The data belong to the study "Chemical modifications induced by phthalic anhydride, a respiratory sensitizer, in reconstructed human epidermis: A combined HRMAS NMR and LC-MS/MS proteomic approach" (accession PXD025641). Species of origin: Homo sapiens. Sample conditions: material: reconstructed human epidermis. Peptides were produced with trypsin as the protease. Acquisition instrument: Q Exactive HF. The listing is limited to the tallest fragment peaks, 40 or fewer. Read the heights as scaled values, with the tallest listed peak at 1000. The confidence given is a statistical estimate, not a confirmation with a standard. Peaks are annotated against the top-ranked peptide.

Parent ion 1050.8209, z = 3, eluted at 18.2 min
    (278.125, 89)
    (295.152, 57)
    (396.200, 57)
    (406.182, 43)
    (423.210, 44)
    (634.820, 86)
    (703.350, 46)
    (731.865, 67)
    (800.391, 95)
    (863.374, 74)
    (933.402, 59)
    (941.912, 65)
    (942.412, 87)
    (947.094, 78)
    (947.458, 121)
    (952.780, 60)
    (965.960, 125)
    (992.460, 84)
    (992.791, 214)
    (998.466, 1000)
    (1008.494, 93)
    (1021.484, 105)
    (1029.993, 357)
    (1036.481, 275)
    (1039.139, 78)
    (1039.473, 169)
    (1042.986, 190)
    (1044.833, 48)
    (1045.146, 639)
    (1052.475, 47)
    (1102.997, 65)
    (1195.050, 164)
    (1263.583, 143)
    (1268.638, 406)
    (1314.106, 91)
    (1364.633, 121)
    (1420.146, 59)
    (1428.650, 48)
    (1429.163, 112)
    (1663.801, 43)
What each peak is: 278.125 is b2-NH3 | 295.152 is b2 | 406.182 is b3-NH3 | 423.210 is b3 | 634.820 is y12^2 | 703.350 is y13^2 | 731.865 is y14^2 | 800.391 is y15^2 | 933.402 is b17-NH3^2 | 941.912 is b17^2 | 942.412 is b17^2 M+1 | 965.960 is y18^2 | 998.466 is y28^3 | 1042.986 is y20-H2O^2 | 1045.146 is prec-NH3^3 | 1195.050 is y23^2 | 1263.583 is y24^2 | 1268.638 is y12 | 1314.106 is y25^2 | 1364.633 is y26^2 | 1420.146 is y27-NH3^2 | 1428.650 is y27^2 | 1429.163 is y27^2 M+1
Proposed peptides:
#1 R[+0.9840]HQTTHGQTGDTTEHGHPSHGQTIQTGSR, probability 0.90
Theoretical neutral mass: 3149.4372 Da; Error: +1.2 ppm; Matched intensity: 66%; Source protein: Filaggrin-2 (FLG2, Q5D862); Measured neutral mass: 3149.441 Da